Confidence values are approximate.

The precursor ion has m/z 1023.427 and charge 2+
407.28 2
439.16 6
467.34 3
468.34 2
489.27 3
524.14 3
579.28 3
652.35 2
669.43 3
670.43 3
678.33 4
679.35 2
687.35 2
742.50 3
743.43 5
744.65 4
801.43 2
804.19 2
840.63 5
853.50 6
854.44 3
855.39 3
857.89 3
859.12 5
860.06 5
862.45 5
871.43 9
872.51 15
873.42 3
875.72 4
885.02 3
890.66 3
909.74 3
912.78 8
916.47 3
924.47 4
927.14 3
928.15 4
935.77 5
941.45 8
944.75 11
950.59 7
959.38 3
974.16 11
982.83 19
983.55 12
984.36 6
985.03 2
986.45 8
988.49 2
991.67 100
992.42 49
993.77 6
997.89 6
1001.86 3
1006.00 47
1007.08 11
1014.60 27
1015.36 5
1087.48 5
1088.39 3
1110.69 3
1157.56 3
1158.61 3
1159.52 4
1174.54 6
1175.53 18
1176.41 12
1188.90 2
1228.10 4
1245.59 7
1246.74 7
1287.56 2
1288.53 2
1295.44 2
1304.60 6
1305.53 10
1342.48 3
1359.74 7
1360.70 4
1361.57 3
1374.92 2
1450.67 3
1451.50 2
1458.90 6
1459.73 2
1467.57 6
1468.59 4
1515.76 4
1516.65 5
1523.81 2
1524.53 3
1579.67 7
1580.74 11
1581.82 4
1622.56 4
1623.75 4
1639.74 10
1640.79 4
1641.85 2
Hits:
* GTGNHGYNASTDEYGDM(ox)LK	99%
PTMs: oxidation on M17 | Chemical formula: C84H124N24O34S | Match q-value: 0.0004 | Precursor neutral mass: 2044.839 Da | Residues the ladder does not order: G1-T2, G3-H5, G6-Y7, G15-D16, M17-K19
Ion assignments: y3 at 407.28; a5 at 439.16; b5 at 467.34; b7 at 687.35; y6 at 742.50; b8 at 801.43; y7-H2O at 853.50; b9-NH3 at 855.39; y7 at 871.43; b9 at 872.51; b9+i at 873.42; b10-H2O at 941.45; y17²⁺ at 944.75; b10 at 959.38; y8 at 986.45; precursor-H2O²⁺ at 1014.60; y9 at 1087.48; y9+i at 1088.39; y10 at 1174.54; b12 at 1175.53; b12+i at 1176.41; y11 at 1245.59; y11+i at 1246.74; b13-NH3 at 1287.56; b13 at 1304.60; b14-NH3 at 1450.67; b14-NH3+i at 1451.50; b14 at 1467.57; b14+i at 1468.59; y14 at 1579.67; b16-NH3 at 1622.56; b16-NH3+i at 1623.75; b16 at 1639.74; b16+i at 1640.79

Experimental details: The study covers Bathymodiolus thermophilus and Bathymodiolus azoricus. Conditions of this sample: material: gill tissue. Proteins were cut into peptides with trypsin. The fragment scans are low resolution (about ±0.5 m/z).